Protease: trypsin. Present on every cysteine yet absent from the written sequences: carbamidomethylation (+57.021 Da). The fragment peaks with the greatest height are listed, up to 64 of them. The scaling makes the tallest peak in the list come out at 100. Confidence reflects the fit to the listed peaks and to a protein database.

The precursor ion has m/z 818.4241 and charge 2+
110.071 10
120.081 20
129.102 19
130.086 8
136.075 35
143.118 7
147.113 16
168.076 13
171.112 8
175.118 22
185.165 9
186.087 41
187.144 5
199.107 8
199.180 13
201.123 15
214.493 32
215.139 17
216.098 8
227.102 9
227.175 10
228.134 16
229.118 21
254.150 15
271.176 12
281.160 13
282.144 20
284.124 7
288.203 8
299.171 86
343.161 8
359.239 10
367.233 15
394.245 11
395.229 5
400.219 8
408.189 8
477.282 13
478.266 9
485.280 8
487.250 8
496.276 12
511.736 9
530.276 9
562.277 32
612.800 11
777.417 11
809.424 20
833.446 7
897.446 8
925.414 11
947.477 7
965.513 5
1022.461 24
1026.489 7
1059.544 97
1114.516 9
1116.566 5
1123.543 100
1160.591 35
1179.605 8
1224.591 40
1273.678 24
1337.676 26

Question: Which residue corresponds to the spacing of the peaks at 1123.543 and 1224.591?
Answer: That is a gap of 101.048, so it matches threonine (T) (residue mass 101.048).

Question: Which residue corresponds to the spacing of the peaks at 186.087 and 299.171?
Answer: The separation is 113.084, consistent with leucine or isoleucine (L/I) at residue mass 113.084.

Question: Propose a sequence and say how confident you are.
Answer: QGIITPEM[+15.9949]EYVAIR (near certain, 99%)

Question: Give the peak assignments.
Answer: 136.075 -> Y immonium; 143.118 -> int GI-28; 168.076 -> b2-18; 171.112 -> int GI; 175.118 -> y1; 186.087 -> b2; 187.144 -> int IT-28; 199.107 -> int TP; 199.180 -> int II-28; 215.139 -> int IT; 227.102 -> int PE; 227.175 -> int II; 271.176 -> a3; 281.160 -> b3-18; 282.144 -> b3-17; 288.203 -> y2; 299.171 -> b3; 359.239 -> y3; 394.245 -> b4-18; 395.229 -> b4-17; 496.276 -> b5-17; 530.276 -> y9-64^2+; 562.277 -> y9^2+; 612.800 -> y10^2+; 809.424 -> p-18^2+; 833.446 -> y7-64; 897.446 -> y7; 1026.489 -> y8; 1059.544 -> y9-64; 1123.543 -> y9; 1160.591 -> y10-64; 1224.591 -> y10; 1273.678 -> y11-64; 1337.676 -> y11

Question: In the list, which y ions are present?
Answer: y1, y2, y3, y7, y8, y9, y10 and y11.

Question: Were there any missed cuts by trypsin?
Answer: No missed sites.

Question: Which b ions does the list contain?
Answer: b2 and b3.

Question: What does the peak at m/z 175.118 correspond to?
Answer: m/z 175.118 is y1: the last residue (R), charge 1+.